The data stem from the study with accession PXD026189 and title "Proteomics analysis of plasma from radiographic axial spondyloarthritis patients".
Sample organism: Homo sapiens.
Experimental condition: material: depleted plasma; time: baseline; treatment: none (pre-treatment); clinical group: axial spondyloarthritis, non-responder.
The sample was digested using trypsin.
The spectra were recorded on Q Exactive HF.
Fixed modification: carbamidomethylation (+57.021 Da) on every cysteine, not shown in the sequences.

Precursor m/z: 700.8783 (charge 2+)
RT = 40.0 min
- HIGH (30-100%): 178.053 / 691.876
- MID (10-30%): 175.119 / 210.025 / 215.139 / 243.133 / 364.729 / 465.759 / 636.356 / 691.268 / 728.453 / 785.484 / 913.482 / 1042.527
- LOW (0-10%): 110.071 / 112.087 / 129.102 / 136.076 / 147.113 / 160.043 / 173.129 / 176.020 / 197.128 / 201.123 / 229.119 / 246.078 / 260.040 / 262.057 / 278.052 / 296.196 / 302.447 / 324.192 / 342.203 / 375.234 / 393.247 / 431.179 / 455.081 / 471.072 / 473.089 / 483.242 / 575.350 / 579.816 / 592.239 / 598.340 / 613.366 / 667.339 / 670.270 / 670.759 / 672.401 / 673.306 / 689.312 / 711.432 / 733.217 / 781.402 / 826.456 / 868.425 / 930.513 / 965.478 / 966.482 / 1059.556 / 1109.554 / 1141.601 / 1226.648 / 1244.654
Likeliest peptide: Q(deam)LVESDINGLRR
Conf.: 99%
Formula: C58H101N19O21 | Precursor mass error: +0.1 ppm | Share of listed intensity explained: 50% | Residues the ladder does not order: S5-D6, I7-R11
Interpreted peaks:
m/z 112.087: R-NH3 immonium
m/z 175.119: y1
m/z 201.123: int. VE-CO
m/z 215.139: a2
m/z 229.119: int. VE
m/z 243.133: b2
m/z 324.192: b3-H2O
m/z 342.203: b3
m/z 364.729: y6++
m/z 431.179: int. VESD
m/z 465.759: y8++
m/z 579.816: y10++
m/z 598.340: y5-NH3
m/z 636.356: y11++
m/z 673.306: b6
m/z 691.876: prec-H2O++
m/z 711.432: y6-NH3
m/z 728.453: y6
m/z 826.456: y7-NH3
m/z 913.482: y8-NH3
m/z 930.513: y8
m/z 1042.527: y9-NH3
m/z 1059.556: y9
m/z 1141.601: y10-NH3
m/z 1226.648: b11